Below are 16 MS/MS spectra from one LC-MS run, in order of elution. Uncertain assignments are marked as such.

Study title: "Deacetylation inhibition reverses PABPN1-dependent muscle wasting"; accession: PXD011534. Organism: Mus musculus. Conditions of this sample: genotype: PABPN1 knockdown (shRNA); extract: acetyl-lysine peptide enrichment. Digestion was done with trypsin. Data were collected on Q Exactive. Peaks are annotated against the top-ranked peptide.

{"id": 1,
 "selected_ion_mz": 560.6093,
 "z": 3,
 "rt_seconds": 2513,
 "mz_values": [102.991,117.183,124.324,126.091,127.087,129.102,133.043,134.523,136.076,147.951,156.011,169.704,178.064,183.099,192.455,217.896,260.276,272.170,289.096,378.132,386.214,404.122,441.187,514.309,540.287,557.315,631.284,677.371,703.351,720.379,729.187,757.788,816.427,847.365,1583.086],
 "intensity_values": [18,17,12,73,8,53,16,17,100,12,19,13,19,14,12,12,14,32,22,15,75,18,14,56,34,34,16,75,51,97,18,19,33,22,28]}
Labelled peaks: imm K(ac)-NH3 126.091; a1 133.043; imm Y 136.076; y2 272.170; b2 289.096; y3 386.214; b3 404.122; y4 514.309; y5 677.371
Sequence: C[+57.0215]QDK[+42.0106]VSELYKNPR via the M+1 peak (85%); else other (15%)

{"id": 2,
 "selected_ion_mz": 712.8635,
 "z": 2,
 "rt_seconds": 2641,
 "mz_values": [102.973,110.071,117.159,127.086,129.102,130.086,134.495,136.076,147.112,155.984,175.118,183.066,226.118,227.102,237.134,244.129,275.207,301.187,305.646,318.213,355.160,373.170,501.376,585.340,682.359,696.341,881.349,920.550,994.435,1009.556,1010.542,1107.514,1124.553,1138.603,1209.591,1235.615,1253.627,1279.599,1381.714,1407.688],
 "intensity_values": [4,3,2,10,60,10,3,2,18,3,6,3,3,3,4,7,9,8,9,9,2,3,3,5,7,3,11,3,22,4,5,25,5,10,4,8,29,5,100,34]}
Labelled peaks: y1-H2O 129.102; y1-NH3 130.086; imm Y 136.076; y1 147.112; b2-H2O 226.118; b2-NH3 227.102; b2 244.129; b3-H2O 355.160; b3 373.170; b7 881.349; b8 994.435; b9 1107.514
Sequence: KDESYEELLK[+42.0106]K via the M+1 peak (85%); else other (15%)

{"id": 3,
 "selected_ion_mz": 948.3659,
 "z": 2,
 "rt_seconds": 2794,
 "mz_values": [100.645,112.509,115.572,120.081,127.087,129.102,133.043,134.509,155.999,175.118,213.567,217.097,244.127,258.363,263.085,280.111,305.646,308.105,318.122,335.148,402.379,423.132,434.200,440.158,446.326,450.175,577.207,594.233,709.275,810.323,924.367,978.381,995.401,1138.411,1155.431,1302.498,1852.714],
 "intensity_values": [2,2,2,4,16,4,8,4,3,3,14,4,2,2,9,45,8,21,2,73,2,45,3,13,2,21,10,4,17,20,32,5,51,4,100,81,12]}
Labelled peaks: imm F 120.081; a1 133.043; y1 175.118; a2 280.111; b2 308.105; y2-NH3 318.122; y2 335.148; b3 423.132; y3 450.175; y5 709.275; y6 810.323; y7 924.367; y8-NH3 978.381; y8 995.401; y9-NH3 1138.411; y9 1155.431; y10 1302.498
Sequence: C[+57.0215]FDK[+42.0106]FC[+57.0215]ANTC[+57.0215]VDC[+57.0215]R via the M+1 peak (99%)

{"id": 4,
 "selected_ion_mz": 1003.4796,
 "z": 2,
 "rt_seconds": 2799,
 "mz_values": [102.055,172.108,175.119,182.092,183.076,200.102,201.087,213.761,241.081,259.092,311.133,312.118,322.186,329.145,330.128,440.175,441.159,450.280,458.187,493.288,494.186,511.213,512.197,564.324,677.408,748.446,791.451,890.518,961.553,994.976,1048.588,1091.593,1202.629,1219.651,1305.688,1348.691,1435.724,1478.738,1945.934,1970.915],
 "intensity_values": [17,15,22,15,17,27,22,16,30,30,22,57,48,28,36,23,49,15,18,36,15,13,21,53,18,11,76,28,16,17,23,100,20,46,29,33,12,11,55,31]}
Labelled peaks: imm E 102.055; a2 172.108; y1 175.119; b2-H2O 182.092; b2-NH3 183.076; b2 200.102; AE internal 201.087; EE-H2O internal 241.081; EE internal 259.092; b3-H2O 311.133; b3-NH3 312.118; y2 322.186; b3 329.145; AEE internal 330.128; b4-H2O 440.175; b4-NH3 441.159; b4 458.187; y3 493.288; b5-H2O 511.213; b5-NH3 512.197; y4 564.324; y5 677.408; y6 791.451; y7 890.518; parent-NH3++ 994.976; y9 1091.593; y10-NH3 1202.629; y10 1219.651; y11 1348.691
Sequence: QAEEAEEQSNVNLAK[+43.0058]FR (90%)

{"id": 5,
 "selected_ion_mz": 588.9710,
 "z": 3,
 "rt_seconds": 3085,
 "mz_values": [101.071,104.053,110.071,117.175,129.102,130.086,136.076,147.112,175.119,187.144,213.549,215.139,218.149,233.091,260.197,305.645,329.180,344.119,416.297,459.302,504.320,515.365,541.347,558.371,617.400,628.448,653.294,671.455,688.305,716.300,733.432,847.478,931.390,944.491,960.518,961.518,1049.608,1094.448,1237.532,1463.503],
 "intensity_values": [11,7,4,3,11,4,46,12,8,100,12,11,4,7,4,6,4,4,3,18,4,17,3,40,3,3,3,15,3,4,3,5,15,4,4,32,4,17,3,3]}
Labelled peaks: imm H 110.071; imm Y 136.076; y1 175.119; y3 459.302; y4-NH3 541.347; y4 558.371; y5 671.455; a7 688.305; b7 716.300; b9 931.390; y8 1049.608; b10 1094.448
Sequence: YDGGSHVTNYIVLK[+43.0058]R (40%); else other (60%)

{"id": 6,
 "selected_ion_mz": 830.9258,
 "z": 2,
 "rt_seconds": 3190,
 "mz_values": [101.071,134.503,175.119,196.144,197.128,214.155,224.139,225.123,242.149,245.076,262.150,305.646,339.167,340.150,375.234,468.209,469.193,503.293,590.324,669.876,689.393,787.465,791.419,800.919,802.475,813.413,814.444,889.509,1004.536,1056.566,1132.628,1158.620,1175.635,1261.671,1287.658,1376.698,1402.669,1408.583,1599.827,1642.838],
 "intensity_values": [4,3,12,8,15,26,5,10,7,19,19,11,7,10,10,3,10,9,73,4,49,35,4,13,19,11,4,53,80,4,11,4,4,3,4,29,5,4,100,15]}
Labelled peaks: a1 101.071; y1 175.119; a2 214.155; b2-H2O 224.139; b2-NH3 225.123; b2 242.149; DE internal 245.076; y2 262.150; b3-H2O 339.167; b3-NH3 340.150; y3 375.234; b4-H2O 468.209; b4-NH3 469.193; y4 503.293; y5 590.324; y6 689.393; y7 802.475; y8 889.509; y9 1004.536
Sequence: QLDEK[+42.0106]DSLVSQLSR via the M+1 peak (99%)

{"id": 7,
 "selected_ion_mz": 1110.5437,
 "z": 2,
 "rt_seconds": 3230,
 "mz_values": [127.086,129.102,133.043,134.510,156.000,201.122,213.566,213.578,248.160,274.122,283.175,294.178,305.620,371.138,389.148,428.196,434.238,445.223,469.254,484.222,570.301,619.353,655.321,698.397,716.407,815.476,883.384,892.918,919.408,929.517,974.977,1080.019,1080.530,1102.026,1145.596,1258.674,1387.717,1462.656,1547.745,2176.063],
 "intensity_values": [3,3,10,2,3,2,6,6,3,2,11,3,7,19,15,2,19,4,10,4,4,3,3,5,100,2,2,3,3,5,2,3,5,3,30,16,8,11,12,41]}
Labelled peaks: y1-H2O 129.102; imm C(cam) 133.043; a2 201.122; y2 248.160; C[+57.0215]L internal 274.122; PGK internal 283.175; b3-H2O 371.138; b3 389.148; y3 434.238; PGKW internal 469.254; b4-H2O 484.222; PGKWT internal 570.301; y5 619.353; y6-H2O 698.397; y6 716.407; y7 815.476; y8 929.517; y10 1145.596; y11 1258.674; y12 1387.717; y13 1547.745
Sequence: EVC[+57.0215]LK[+42.0106]C[+57.0215]EISENVPGKWTK via the M+1 peak (99%)

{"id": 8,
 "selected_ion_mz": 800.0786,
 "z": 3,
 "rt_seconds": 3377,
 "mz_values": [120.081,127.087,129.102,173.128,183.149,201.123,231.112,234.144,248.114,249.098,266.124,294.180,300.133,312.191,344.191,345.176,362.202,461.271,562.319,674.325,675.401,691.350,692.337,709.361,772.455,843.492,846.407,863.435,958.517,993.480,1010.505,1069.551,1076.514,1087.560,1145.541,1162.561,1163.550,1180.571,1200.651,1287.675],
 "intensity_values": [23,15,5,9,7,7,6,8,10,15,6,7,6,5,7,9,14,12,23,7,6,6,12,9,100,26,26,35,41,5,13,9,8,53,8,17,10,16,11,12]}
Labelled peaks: imm F 120.081; y1-H2O 129.102; SI-CO internal 173.128; SI internal 201.123; y2 234.144; b2-H2O 248.114; b2-NH3 249.098; b2 266.124; PIT-H2O internal 294.180; PIT internal 312.191; y3-H2O 344.191; y3-NH3 345.176; y3 362.202; y4 461.271; y5 562.319; b6-H2O 674.325; y6 675.401; b6 692.337; y7 772.455; y8 843.492; b7-NH3 846.407; b7 863.435; y9 958.517; b8-NH3 993.480; b8 1010.505; y10-H2O 1069.551; y10 1087.560; b10-H2O 1180.571; y11 1200.651; y12 1287.675
Sequence: QHPDTLK[+43.0058]FTSIEDAPITVQSK (90%)

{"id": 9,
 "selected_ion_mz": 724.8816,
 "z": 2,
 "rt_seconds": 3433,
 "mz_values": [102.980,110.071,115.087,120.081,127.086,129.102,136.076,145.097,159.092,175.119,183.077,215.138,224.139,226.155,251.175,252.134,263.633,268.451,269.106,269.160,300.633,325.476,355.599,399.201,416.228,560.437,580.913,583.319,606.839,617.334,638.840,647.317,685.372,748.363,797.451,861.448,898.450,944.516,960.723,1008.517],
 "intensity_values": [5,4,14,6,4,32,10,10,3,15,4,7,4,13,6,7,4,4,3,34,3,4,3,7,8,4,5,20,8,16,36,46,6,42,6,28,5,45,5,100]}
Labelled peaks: imm F 120.081; a2 145.097; y1 175.119; LT internal 215.138; b3-H2O 252.134; y5-CH4SO 583.319; y5 647.317; y6 748.363; y7-CH4SO 797.451; y7 861.448; y8-CH4SO 944.516; y8 1008.517
Sequence: TAPK[+42.0106]FLTPLM[+15.9949]DR via the M+1 peak (70%); else TAPK[+42.0106]FLTP[+15.9949]LMDR via the M+1 peak (15%); else other (15%)
Too few site-determining ions to place the modification firmly.

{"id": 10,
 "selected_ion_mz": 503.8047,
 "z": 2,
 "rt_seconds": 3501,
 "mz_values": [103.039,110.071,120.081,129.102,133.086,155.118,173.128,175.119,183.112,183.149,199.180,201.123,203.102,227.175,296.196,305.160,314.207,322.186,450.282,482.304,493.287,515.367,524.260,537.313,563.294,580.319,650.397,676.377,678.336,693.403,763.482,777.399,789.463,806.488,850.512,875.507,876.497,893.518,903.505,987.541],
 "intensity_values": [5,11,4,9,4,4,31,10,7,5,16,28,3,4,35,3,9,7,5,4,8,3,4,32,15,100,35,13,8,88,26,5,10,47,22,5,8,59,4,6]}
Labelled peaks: imm F 120.081; a2 173.128; y1 175.119; b2-H2O 183.112; LL-CO internal 199.180; b2 201.123; LL internal 227.175; b3-H2O 296.196; y2-NH3 305.160; b3 314.207; y2 322.186; y3 493.287; y4-NH3 563.294; y4 580.319; y5-NH3 676.377; y5 693.403; y6-NH3 789.463; y6 806.488; y7-H2O 875.507; y7-NH3 876.497; y7 893.518
Sequence: LSLLSK[+43.0058]FR (45%); else ISLLSK[+43.0058]FR (45%)
Leucine and isoleucine cannot be told apart here.

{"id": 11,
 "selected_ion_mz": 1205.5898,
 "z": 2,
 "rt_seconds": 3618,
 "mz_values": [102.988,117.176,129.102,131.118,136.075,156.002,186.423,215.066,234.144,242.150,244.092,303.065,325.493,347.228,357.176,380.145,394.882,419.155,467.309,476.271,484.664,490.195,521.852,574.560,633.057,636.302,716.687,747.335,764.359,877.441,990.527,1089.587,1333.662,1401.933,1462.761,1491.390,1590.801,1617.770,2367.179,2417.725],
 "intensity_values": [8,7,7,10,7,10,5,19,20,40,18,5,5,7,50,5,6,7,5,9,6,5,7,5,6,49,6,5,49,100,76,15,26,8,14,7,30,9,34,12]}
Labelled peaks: y1-H2O 129.102; imm Y 136.075; y2 234.144; b2 242.150; QD internal 244.092; y3 347.228; b3 357.176; DYT internal 380.145; y4 476.271; C[+57.0215]EIS internal 490.195; y5 636.302; y6-NH3 747.335; y6 764.359; y7 877.441; y8 990.527; y9 1089.587; y11 1333.662
Sequence: LQDYTGVEK[+42.0106]DEVILQC[+57.0215]EISK via the M+1 peak (99%)

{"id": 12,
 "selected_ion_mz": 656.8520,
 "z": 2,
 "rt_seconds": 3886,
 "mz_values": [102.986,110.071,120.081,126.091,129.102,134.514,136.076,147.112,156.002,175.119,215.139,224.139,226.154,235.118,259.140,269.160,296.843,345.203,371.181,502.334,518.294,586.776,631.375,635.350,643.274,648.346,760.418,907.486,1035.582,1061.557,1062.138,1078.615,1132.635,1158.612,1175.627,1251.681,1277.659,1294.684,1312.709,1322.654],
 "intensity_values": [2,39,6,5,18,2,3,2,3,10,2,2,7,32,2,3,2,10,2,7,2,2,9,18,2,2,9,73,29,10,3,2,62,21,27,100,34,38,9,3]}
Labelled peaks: imm H 110.071; imm F 120.081; imm K(ac)-NH3 126.091; y1 175.119; b2 235.118; y2-NH3 259.140; y4 502.334; y5 631.375; y6 760.418; y7 907.486
Sequence: HPK[+42.0106]FEEILTR via the M+1 peak (70%); else [+42.0106]-HPKFEEILTR via the M+1 peak (25%)
Too few site-determining ions to place the modification firmly.

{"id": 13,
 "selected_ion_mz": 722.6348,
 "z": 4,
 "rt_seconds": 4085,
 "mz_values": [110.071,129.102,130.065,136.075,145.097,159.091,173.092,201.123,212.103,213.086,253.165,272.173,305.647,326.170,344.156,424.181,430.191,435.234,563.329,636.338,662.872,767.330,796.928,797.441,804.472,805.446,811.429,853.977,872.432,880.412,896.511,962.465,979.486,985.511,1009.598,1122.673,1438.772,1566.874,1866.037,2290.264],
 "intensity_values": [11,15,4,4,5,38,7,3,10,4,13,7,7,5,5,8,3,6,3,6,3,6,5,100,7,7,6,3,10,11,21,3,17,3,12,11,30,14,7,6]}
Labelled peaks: imm H 110.071; imm Y 136.075; a2 145.097; imm W 159.091; b2 173.092; b3-H2O 212.103; PD internal 213.086; y2 272.173; PDI internal 326.170; b4 344.156; b5-NH3 424.181; NSDI internal 430.191; y3 435.234; y4 563.329; PNPDIV internal 636.338; y11++ 662.872; b8 767.330; y6 797.441; b9 880.412; y7 896.511; b10-NH3 962.465; b10 979.486; y8 1009.598; y9 1122.673; y12 1438.772
Sequence: ATGNPNPDIVWLK[+42.0106]NSDIIVPHKYPR via the M+1 peak (95%)

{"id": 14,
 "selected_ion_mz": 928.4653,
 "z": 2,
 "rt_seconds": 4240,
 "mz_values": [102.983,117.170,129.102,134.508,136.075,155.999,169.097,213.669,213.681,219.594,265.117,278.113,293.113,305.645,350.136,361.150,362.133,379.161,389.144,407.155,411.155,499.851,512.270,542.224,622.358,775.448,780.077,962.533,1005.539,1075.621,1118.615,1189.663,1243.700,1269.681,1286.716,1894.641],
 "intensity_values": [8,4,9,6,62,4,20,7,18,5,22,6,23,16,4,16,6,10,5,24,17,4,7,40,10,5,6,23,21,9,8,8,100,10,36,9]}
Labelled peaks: y1-H2O 129.102; imm Y 136.075; a2 265.117; GGY internal 278.113; b2 293.113; b3 350.136; a4 379.161; b4-H2O 389.144; b4 407.155; PALTE internal 512.270; y6 775.448; y8 1005.539; y9 1118.615; y10 1189.663; y11-NH3 1269.681; y11 1286.716
Sequence: YEGGYPALTEVMNK[+43.0058]LK (85%); else other (15%)

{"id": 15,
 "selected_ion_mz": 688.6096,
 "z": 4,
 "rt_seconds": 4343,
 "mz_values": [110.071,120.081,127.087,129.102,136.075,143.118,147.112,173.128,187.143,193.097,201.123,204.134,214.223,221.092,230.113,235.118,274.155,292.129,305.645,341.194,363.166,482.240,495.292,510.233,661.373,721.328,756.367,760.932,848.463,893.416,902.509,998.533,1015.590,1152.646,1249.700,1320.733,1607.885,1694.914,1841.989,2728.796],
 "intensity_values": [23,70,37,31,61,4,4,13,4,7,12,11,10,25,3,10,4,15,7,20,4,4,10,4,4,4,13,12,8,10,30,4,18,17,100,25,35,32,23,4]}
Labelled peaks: imm H 110.071; imm F 120.081; y1-H2O 129.102; imm Y 136.075; imm K(ac) 143.118; y1 147.112; SI-CO internal 173.128; a2 193.097; SI internal 201.123; y2 204.134; b2 221.092; TQ internal 230.113; PH internal 235.118; b3 292.129; y3 341.194; b4 363.166; a5 482.240; b5 510.233; b7-H2O 721.328; y14++ 760.932; y8 902.509; y9 1015.590; y10 1152.646; y11 1249.700; y12 1320.733; y15 1607.885; y16 1694.914; y17 1841.989
Sequence: YGAAFTQK[+42.0106]FSSSIAPHITTFLVHGK via the M+1 peak (98%)

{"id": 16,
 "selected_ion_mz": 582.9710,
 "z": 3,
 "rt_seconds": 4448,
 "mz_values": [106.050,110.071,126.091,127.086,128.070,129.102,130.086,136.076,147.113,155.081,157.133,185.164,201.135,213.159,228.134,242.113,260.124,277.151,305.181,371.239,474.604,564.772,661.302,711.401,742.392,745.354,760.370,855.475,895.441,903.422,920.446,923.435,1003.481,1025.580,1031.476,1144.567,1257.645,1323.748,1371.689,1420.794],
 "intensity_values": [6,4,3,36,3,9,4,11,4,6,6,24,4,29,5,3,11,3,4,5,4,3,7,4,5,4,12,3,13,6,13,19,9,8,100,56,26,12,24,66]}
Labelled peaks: y1 106.050; imm H 110.071; imm K(ac)-NH3 126.091; b6 745.354; b8 903.422; a9 1003.481; b9 1031.476; b10 1144.567; b11 1257.645; b12 1371.689
Sequence: NWHHGLSAQILNVK[+42.0106]S via the M+1 peak (95%)